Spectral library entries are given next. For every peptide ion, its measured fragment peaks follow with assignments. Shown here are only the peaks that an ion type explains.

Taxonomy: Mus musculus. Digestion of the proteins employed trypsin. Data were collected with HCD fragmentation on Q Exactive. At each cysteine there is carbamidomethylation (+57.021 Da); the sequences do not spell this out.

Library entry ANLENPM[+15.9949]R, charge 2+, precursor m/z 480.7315
• (70.066,68%) [P immonium]
• (84.045,12%) [E-H2O immonium]
• (86.097,95%) [L/I immonium]
• (87.056,8%) [N immonium]
• (102.055,13%) [E immonium]
• (112.087,7%) [R-NH3 immonium]
• (158.092,17%) [a2+]
• (169.060,34%) [b2-NH3+]
• (175.118,27%) [y1+]
• (186.087,100%) [b2+]
• (282.145,6%) [b3-NH3+]
• (299.171,10%) [b3+]
• (355.208,30%) [y3-CH4SO+]
• (357.175,7%) [int. NLE]
• (419.206,39%) [y3+]
• (469.251,60%) [y4-CH4SO+]
• (533.250,52%) [y4+]
• (598.293,47%) [y5-CH4SO+]
• (644.280,8%) [y5-H2O+]
• (662.291,45%) [y5+]
• (711.378,31%) [y6-CH4SO+]
• (775.373,17%) [y6+]
Match confidence: almost certain, 99%

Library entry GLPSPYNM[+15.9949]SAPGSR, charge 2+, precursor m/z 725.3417
• (136.075,4%) [Y immonium]
• (143.117,21%) [a2+]
• (157.096,18%) [int. PS-CO]
• (167.081,7%) [int. PS-H2O]
• (171.112,6%) [b2+]
• (175.118,5%) [y1+]
• (185.091,25%) [int. PS]
• (233.128,17%) [int. PY-CO]
• (242.113,2%) [int. PGS]
• (261.123,9%) [int. PY]
• (262.085,2%) [int. NM[+15.9949]]
• (268.165,4%) [b3+]
• (319.171,2%) [y3+]
• (327.201,2%) [a4+]
• (355.196,2%) [b4+]
• (375.165,7%) [int. PYN]
• (399.197,4%) [y4-NH3+]
• (416.224,37%) [y4+]
• (418.188,2%) [y8++]
• (445.206,3%) [int. PSPY]
• (462.198,2%) [int. SPYN]
• (487.261,10%) [y5+]
• (499.719,3%) [y9++]
• (516.248,16%) [y10-CH4SO++]
• (522.200,3%) [int. PYNM[+15.9949]]
• (539.242,4%) [y10-H2O++]
• (539.734,7%) [y10-NH3++]
• (548.247,100%) [y10++]
• (559.762,3%) [y11-CH4SO++]
• (574.293,16%) [y6+]
• (583.254,2%) [y11-NH3++]
• (591.763,14%) [y11++]
• (608.290,8%) [y12-CH4SO++]
• (631.284,3%) [y12-H2O++]
• (640.289,31%) [y12++]
• (657.331,7%) [y7-CH4SO+]
• (721.328,8%) [y7+]
• (771.372,12%) [y8-CH4SO+]
• (835.370,23%) [y8+]
• (934.436,6%) [y9-CH4SO+]
• (998.433,10%) [y9+]
• (1031.488,29%) [y10-CH4SO+]
• (1095.486,29%) [y10+]
• (1118.521,8%) [y11-CH4SO+]
• (1182.519,8%) [y11+]
• (1215.575,9%) [y12-CH4SO+]
• (1279.574,8%) [y12+]
Match confidence: almost certain, 99%

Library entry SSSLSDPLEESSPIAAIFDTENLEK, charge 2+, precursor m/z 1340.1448
• (201.123,6%) [int. SL]
• (211.144,16%) [int. PL]
• (243.133,7%) [int. LE]
• (244.092,21%) [b3-H2O+]
• (262.102,12%) [b3+]
• (340.186,26%) [int. PLE]
• (353.219,8%) [int. PIAA]
• (357.176,11%) [b4-H2O+]
• (403.181,8%) [int. SLSD]
• (455.214,8%) [int. DPLE]
• (469.229,30%) [int. PLEE]
• (503.281,14%) [y4+]
• (556.259,10%) [int. PLEES]
• (559.233,13%) [b6-H2O+]
• (643.291,15%) [int. PLEESS]
• (733.369,37%) [y6+]
• (769.372,8%) [b8-H2O+]
• (787.380,14%) [b8+]
• (848.397,20%) [y7+]
• (916.422,16%) [b9+]
• (995.465,65%) [y8+]
• (1045.464,9%) [b10+]
• (1108.559,35%) [y9+]
• (1179.586,39%) [y10+]
• (1250.627,29%) [y11+]
• (1460.760,100%) [y13+]
• (1547.800,32%) [y14+]
• (1634.823,45%) [y15+]
• (1763.854,40%) [y16+]
• (1892.902,20%) [y17+]
• (2103.056,45%) [y19+]
Match confidence: almost certain, 99%

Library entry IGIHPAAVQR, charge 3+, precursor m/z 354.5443
• (84.045,6%) [Q-NH3 immonium]
• (86.097,100%) [L/I immonium]
• (101.071,3%) [Q immonium]
• (110.071,40%) [H immonium]
• (112.087,2%) [R-NH3 immonium]
• (143.117,5%) [a2+]
• (158.092,1%) [y1-NH3+]
• (171.112,2%) [b2+]
• (175.118,10%) [y1+]
• (240.133,3%) [int. PAA]
• (286.150,1%) [y2-NH3+]
• (308.171,9%) [int. GIH]
• (321.189,5%) [y6++]
• (389.719,5%) [y7++]
• (473.281,4%) [y4+]
• (474.771,1%) [y9++]
• (544.319,5%) [y5+]
• (641.371,38%) [y6+]
Match confidence: almost certain, 99%

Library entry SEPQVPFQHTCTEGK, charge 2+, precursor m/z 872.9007
• (120.081,2%) [F immonium]
• (129.102,4%) [y1-H2O+]
• (147.112,3%) [y1+]
• (189.086,7%) [a2+]
• (198.122,8%) [int. PQ-CO]
• (204.134,6%) [y2+]
• (217.081,4%) [b2+]
• (226.118,96%) [int. PQ]
• (314.134,2%) [b3+]
• (325.186,41%) [int. PQV]
• (333.174,2%) [y3+]
• (373.185,4%) [int. PFQ]
• (424.182,4%) [b4-H2O+]
• (442.191,12%) [b4+]
• (510.246,3%) [int. PFQH]
• (513.264,3%) [a5+]
• (523.248,3%) [b5-H2O+]
• (541.261,8%) [b5+]
• (594.252,5%) [y5+]
• (602.773,10%) [y10++]
• (611.292,4%) [int. PFQHT]
• (652.307,6%) [y11++]
• (695.300,10%) [y6+]
• (707.829,2%) [y12-NH3++]
• (755.859,2%) [y13-H2O++]
• (764.862,22%) [y13++]
• (771.320,3%) [int. PFQHTC]
• (814.346,2%) [y7-H2O+]
• (832.361,12%) [y7+]
• (942.406,2%) [y8-H2O+]
• (943.393,4%) [y8-NH3+]
• (960.417,2%) [y8+]
• (1107.484,5%) [y9+]
• (1186.528,11%) [y10-H2O+]
• (1204.538,100%) [y10+]
• (1303.605,11%) [y11+]
• (1414.643,2%) [y12-NH3+]
• (1528.716,4%) [y13+]
Match confidence: almost certain, 99%